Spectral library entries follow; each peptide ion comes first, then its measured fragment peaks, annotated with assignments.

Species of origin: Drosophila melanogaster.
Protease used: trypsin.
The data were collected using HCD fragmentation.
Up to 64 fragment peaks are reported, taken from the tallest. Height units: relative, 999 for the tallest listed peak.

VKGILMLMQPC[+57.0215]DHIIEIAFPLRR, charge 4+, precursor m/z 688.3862
(101.072 87) = immonium Q
(104.054 161) = immonium M
(110.072 56) = immonium H
(120.082 315) = immonium F
(129.103 999)
(136.076 115)
(143.119 102)
(149.075 48)
(159.092 123)
(169.134 116)
(171.114 91)
(175.120 213) = y1
(176.108 48)
(183.150 42)
(185.166 130)
(197.129 35)
(200.140 40)
(213.161 88)
(214.119 44)
(217.138 189)
(228.172 122) = b2
(233.166 35)
(245.133 238)
(246.158 40)
(260.108 82)
(284.198 194) = int(GIL)
(288.204 225)
(299.209 43) = int(KGI)
(303.388 133)
(303.410 158)
(327.204 154)
(358.217 86) = int(ILM)
(370.282 47) = a4
(373.119 37) = int(PC[+57.0215]D)
(373.192 41) = int(LMQ)
(398.278 37) = b4
(415.240 86) = int(GILM)
(440.288 67)
(483.369 34) = a5
(511.362 43) = b5
(528.322 44)
(541.357 46) = y4
(579.650 54) = y14(3+)
(614.381 37) = y10(2+)
(616.995 43)
(642.403 58) = b6
(656.416 54)
(675.401 75)
(682.915 263) = y11(2+)
(696.374 48)
(697.378 48)
(755.487 84) = b7
(860.458 52) = y14-NH3(2+)
(860.956 61) = y14-NH3(2+) iso1
(868.970 539) = y14(2+)
(886.529 59) = b8
(924.491 112) = y15-NH3(2+)
(932.996 42) = y15(2+)
(933.503 55) = y15(2+) iso1
(998.522 136) = y16(2+)
(1055.063 77) = y17(2+)
(1055.565 122) = y17(2+) iso1
(1120.586 41) = y18(2+)
(1121.083 87) = y18(2+) iso1
Probability: 99%

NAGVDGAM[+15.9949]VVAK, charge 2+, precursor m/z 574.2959
(101.072 141)
(113.072 95)
(120.081 611)
(129.103 395) = y1-H2O
(130.087 62) = y1-NH3
(141.066 211)
(147.113 199) = y1
(157.098 42)
(157.134 135)
(158.093 681) = a2
(169.062 108) = b2-NH3
(175.120 64)
(186.088 999) = b2
(209.503 451)
(209.516 112)
(218.151 129) = y2
(219.150 825)
(226.083 69) = b3-NH3
(228.135 78) = int(AGV)
(243.110 451) = b3
(244.094 100) = int(DGA)
(244.166 118)
(247.145 209)
(274.189 217)
(275.209 122)
(276.102 46) = int(GAM[+15.9949])
(297.156 43)
(303.394 136)
(314.183 70)
(315.131 62)
(317.219 111) = y3
(329.146 44) = int(GVDG)
(344.213 63)
(374.278 55)
(391.129 66) = int(DGAM[+15.9949])
(400.183 81)
(416.288 51) = y4
(427.164 45)
(440.180 64) = b5-NH3
(442.255 66)
(442.749 95)
(445.315 65)
(462.201 44)
(490.199 94)
(499.253 46)
(511.217 49)
(516.353 89)
(563.323 62) = y5
(587.391 129)
(589.267 55)
(627.386 118) = y7-CH4SO
(658.428 141)
(691.383 255) = y7
(742.412 280) = y8-CH4SO
(773.456 308)
(806.411 563) = y8
(841.482 59) = y9-CH4SO
(883.503 53)
(884.489 201)
(898.504 217) = y10-CH4SO
(901.514 421)
(905.478 80) = y9
(962.500 380) = y10
(1043.523 55)
Probability: 99%

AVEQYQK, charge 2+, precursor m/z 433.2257
(101.072 38) = immonium Q
(102.056 35) = immonium E
(110.072 54)
(116.071 33)
(118.120 30)
(120.082 48)
(129.103 468) = y1-H2O
(130.087 120) = y1-NH3
(136.077 142) = immonium Y
(143.119 999) = a2
(147.113 179) = y1
(171.113 312) = b2
(172.078 30)
(175.120 99)
(181.098 79)
(187.073 59)
(199.182 236)
(201.124 51)
(210.026 100)
(210.985 40)
(210.996 214)
(211.012 378)
(211.024 221)
(211.033 168)
(211.042 99)
(211.052 49)
(227.176 39)
(229.119 36)
(240.099 60)
(240.135 69)
(247.069 31)
(247.129 40)
(254.151 104)
(257.161 42) = y2-H2O
(258.109 86)
(258.146 119) = y2-NH3
(275.172 107) = y2
(282.146 35) = b3-H2O
(292.130 112)
(303.405 158)
(354.064 36)
(375.168 33)
(403.162 62)
(438.237 134) = y3
(494.273 83)
(512.285 86)
(541.686 34)
(549.271 55) = y4-NH3
(566.296 84) = y4
(607.322 126)
(621.374 55)
(622.368 38)
(636.322 40)
(639.255 38)
(640.382 321)
(656.286 122)
(660.304 48)
(677.329 185) = y5-H2O
(678.324 65)
(695.339 505) = y5
(736.366 69)
(753.466 113)
(786.810 37)
(794.407 40) = y6
Probability: 99%